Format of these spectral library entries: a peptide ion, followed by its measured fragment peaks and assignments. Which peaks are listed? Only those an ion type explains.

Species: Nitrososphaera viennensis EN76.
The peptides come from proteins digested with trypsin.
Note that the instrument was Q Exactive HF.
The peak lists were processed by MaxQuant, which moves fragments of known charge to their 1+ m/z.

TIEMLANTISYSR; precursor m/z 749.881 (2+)
    (187.1440, 100) [a2]
    (911.4567, 93) [y8]
    (1284.6243, 57) [y11]
    (1024.5425, 55) [y9]
    (840.4205, 50) [y7]
    (215.1389, 46) [b2]
    (344.1804, 45) [b3]
    (1155.5819, 39) [y10]
    (512.2461, 21) [y4]
    (726.3760, 20) [y6]
    (625.3297, 13) [y5]
    (475.2213, 11) [b4]
    (261.0901, 11) [internal EM]
    (894.4295, 9) [y8-17]
    (425.2141, 8) [y3]
    (175.1189, 8) [y1]
    (1267.6090, 8) [y11-17]
    (233.0956, 7) [internal EM-28]
    (374.1736, 6) [internal IEM]
    (457.2118, 6) [b4-18]
    (893.4447, 5) [y8-18]
    (570.2934, 5) [b5-18]
    (356.1633, 4) [internal IEM-18]
    (136.0757, 4) [imm Y]
    (447.2265, 4) [y8-18^2]
    (197.1285, 4) [b2-18]
    (262.1512, 3) [y2]
    (243.1335, 3) [internal IE]
Confidence: almost certain

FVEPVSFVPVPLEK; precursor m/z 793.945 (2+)
    (682.4131, 100) [y6]
    (486.2917, 85) [y4]
    (219.1490, 62) [a2]
    (1015.5813, 49) [y9]
    (1211.6981, 43) [y11]
    (247.1439, 42) [b2]
    (197.1283, 32) [internal PV]
    (120.0809, 28) [imm F]
    (169.1338, 27) [internal PV-28]
    (215.1383, 20) [internal LE-28]
    (781.4807, 18) [y7]
    (928.5480, 15) [y8]
    (530.2971, 11) [internal PVSFV]
    (284.1601, 10) [internal PVS]
    (431.2291, 10) [internal PVSF]
    (225.1228, 7) [internal LE-18]
    (243.1340, 7) [internal LE]
    (606.3544, 6) [y11^2]
    (276.1557, 6) [y2]
    (147.1129, 6) [y1]
    (129.1018, 6) [y1-18]
    (536.3090, 5) [internal PVPLE]
    (376.1853, 5) [b3]
    (334.1747, 5) [internal VSF]
    (229.1180, 4) [internal VE]
Confidence: almost certain

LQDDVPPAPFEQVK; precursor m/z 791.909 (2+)
    (1012.5460, 100) [y9]
    (242.1497, 17) [b2]
    (747.4019, 14) [y6]
    (915.4911, 12) [y8]
    (472.2033, 9) [b4]
    (543.2767, 6) [a5]
    (330.1296, 6) [internal DDV]
    (359.1186, 5) [internal QDD]
    (1341.6718, 5) [y12]
    (458.1872, 4) [internal QDDV]
    (225.1231, 4) [b2-17]
    (357.1756, 3) [b3]
    (214.1549, 3) [a2]
    (571.2721, 3) [b5]
    (1111.6118, 2) [y10]
    (244.0931, 2) [internal QD]
    (266.1497, 2) [internal PPA]
    (129.1021, 2) [y1-18]
    (995.5261, 2) [y9-17]
    (601.2988, 2) [internal PFEQV]
    (818.4445, 2) [y7]
    (502.2284, 2) [internal PFEQ]
    (197.1290, 2) [internal VP]
    (639.3152, 2) [internal PPAPFE]
    (228.1338, 1) [internal QV]
    (994.5359, 1) [y9-18]
    (130.0860, 1) [y1-17]
    (374.1701, 1) [internal PFE]
    (454.1942, 1) [b4-18]
    (147.1124, 1) [y1]
    (215.1030, 1) [internal DV]
    (455.1779, 1) [b4-17]
Confidence: almost certain